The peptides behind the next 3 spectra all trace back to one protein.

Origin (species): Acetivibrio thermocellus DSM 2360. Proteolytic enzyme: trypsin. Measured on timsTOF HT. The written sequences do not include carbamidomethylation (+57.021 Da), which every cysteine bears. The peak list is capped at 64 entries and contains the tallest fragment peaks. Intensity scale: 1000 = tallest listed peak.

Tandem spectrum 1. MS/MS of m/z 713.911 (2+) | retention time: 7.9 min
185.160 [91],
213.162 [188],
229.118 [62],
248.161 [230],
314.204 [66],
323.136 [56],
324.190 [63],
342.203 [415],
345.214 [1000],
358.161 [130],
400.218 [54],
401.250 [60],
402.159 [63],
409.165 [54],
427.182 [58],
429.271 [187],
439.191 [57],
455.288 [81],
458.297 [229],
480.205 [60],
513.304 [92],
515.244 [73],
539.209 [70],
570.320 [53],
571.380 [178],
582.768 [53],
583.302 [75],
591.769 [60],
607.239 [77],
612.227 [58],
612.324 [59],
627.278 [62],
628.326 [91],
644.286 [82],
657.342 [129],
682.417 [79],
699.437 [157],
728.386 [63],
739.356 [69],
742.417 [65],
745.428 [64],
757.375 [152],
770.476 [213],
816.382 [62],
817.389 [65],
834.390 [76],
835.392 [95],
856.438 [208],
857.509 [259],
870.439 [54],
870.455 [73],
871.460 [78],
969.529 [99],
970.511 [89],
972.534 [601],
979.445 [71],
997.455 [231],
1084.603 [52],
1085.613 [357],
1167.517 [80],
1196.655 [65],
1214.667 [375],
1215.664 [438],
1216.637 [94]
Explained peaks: {"248.161": "y2+ +TK", "345.214": "y3+ +P", "458.297": "y4+ +I", "571.380": "y5+ +I", "699.437": "y6+ +Q", "770.476": "y7+ +A", "857.509": "y8+ +S", "972.534": "y9+ +D", "1085.613": "y10+ +L", "1214.667": "y11+ +E", "213.162": "b2+ +IV", "342.203": "b3+ +E", "455.288": "b4+ +L", "570.320": "b5+ +D", "657.342": "b6+ +S", "728.386": "b7+ +A", "856.438": "b8+ +Q", "969.529": "b9+ +I", "682.417": "y6-NH3+", "1196.655": "y11-H2O+", "324.190": "b3-H2O+", "314.204": "a3+", "229.118": "int(VE)", "358.161": "int(ELD)", "400.218": "int(SAQI)", "402.159": "int(DSAQ)", "1215.664": "y11+ M+1"}
Sequence: IVELDSAQIIPTK [99%]

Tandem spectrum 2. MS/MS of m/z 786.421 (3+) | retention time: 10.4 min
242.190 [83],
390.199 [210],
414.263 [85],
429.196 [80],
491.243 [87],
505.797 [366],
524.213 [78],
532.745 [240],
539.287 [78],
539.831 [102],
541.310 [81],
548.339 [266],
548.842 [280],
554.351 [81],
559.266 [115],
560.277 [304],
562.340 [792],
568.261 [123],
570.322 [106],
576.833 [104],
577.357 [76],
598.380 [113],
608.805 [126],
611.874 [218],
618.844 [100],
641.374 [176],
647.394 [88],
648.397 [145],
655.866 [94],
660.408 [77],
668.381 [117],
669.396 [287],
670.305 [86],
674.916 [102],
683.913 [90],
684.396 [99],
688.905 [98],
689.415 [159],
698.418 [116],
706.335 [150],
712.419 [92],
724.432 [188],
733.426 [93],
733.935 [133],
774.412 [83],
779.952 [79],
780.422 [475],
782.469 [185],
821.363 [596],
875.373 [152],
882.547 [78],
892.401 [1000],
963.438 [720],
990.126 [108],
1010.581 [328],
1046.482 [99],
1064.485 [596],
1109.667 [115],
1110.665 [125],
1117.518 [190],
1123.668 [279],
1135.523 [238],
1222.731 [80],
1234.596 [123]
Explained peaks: {"390.199": "y3+ +NEK", "491.243": "y4+ +T", "706.335": "y6+ +NT", "821.363": "y7+ +D", "892.401": "y8+ +A", "963.438": "y9+ +A", "1064.485": "y10+ +T", "532.745": "y10++", "1135.523": "y11+ +A", "568.261": "y11++", "1234.596": "y12+ +V", "242.190": "b2+ +LK", "669.396": "b6+", "782.469": "b7+ +I", "1010.581": "b9+ +VE", "505.797": "b9++", "1123.668": "b10+ +L", "562.340": "b10++", "1222.731": "b11+ +V", "611.874": "b11++", "647.394": "b12++ +A", "733.426": "b14++ +TA", "875.373": "y8-NH3+", "1046.482": "y10-H2O+", "1117.518": "y11-H2O+", "559.266": "y11-H2O++", "608.805": "y12-H2O++", "539.287": "b5-NH3+", "688.905": "b13-H2O++", "689.415": "b13-NH3++", "724.432": "b14-H2O++", "780.422": "precursor-H2O+++"}
Sequence: LKEQGIIVELVATAADNTTNEK [99%]

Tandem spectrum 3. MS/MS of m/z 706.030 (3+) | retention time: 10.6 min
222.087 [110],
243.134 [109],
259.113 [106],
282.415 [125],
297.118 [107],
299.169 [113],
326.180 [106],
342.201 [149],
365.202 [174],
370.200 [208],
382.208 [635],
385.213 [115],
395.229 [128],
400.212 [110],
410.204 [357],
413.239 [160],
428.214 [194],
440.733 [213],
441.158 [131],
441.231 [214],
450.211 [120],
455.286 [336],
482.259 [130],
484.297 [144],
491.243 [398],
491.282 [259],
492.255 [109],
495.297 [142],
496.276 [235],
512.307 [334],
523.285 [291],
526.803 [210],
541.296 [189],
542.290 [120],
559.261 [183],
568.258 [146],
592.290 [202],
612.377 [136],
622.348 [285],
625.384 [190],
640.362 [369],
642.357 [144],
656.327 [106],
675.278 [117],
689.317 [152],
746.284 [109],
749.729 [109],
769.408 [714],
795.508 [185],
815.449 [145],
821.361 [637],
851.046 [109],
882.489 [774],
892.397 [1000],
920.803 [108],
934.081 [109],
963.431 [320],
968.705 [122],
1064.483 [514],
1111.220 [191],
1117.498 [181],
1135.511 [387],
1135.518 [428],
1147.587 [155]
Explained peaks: {"491.243": "y4+", "592.290": "y5+ +T", "821.361": "y7+ +DN", "892.397": "y8+ +A", "963.431": "y9+ +A", "1064.483": "y10+ +T", "1135.518": "y11+ +A", "568.258": "y11++", "428.214": "b4+", "541.296": "b5+ +I", "640.362": "b6+ +V", "769.408": "b7+ +E", "882.489": "b8+ +L", "689.317": "y6-NH3+", "1117.498": "y11-H2O+", "559.261": "y11-H2O++", "297.118": "b3-H2O+", "410.204": "b4-H2O+", "523.285": "b5-H2O+", "622.348": "b6-H2O+", "243.134": "int(EL)", "299.169": "int(QGI)", "342.201": "int(IVE)", "413.239": "int(ELVA)", "455.286": "int(IIVE)"}
Sequence: EQGIIVELVATAADNTTNEK [99%]

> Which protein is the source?
Lipoprotein (Cthe_1555, A3DFQ2).

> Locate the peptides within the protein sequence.
LKEQGIIVELVATAADNTTNEK (76-97), EQGIIVELVATAADNTTNEK (78-97), IVELDSAQIIPTK (203-215).

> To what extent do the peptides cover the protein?
Covered residues: 35/294 (12%).